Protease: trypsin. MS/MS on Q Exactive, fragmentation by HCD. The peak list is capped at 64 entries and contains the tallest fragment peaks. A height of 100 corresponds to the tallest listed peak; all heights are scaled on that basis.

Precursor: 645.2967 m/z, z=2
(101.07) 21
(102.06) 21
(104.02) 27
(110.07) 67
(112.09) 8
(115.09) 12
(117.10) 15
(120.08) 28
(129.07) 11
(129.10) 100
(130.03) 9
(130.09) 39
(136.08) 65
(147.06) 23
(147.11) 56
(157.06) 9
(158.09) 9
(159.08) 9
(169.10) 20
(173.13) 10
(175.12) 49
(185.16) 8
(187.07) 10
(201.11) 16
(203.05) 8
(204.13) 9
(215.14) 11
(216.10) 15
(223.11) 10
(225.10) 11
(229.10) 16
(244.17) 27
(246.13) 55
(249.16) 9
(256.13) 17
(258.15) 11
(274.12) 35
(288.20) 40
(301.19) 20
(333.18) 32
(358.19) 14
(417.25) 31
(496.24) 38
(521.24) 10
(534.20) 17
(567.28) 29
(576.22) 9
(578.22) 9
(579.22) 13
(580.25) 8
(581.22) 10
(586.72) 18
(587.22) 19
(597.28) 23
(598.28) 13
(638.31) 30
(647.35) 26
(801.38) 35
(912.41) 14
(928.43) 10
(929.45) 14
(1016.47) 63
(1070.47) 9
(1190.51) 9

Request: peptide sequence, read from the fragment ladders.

The precursor's neutral mass is 1288.579 Da, given m/z 645.2967 and charge 2+.

y-ion series, C-terminus onward, starting at 19.018 (water plus a proton):
y1 147.11: +128.09 = K
y 333.18: +186.07 = a gap that fits W, or A + D, or E + G (order open)
y 496.24: +163.06 = Y
y 567.28: +71.04 = A
y 638.31: +71.03 = A
y 801.38: +163.07 = Y
y 929.45: +128.07 = Q
y 1016.47: +87.02 = S
y 1190.51: +174.04 = C(+71.04)
Last y ion to whole peptide (MH+): 99.08 = V

What the steps support is VC[Propionamide]SQYAAY<gap 186.07>K; they leave the rest open.

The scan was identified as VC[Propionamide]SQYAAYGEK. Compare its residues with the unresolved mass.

GE weighs 186.064, for the gap of 186.07.
Total: 1288.576 Da calculated, 1288.579 Da from the precursor.

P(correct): 0.99
Fragment matches: 147.11 y1 | 333.18 y3 | 496.24 y4 | 567.28 y5 | 638.31 y6 | 801.38 y7 | 929.45 y8 | 1016.47 y9 | 1190.51 y10 | 274.12 b2 | 129.10 y1-H2O | 130.09 y1-NH3 | 258.15 y2-H2O | 912.41 y8-NH3 | 246.13 a2 | 101.07 immonium Q | 102.06 immonium E | 136.08 immonium Y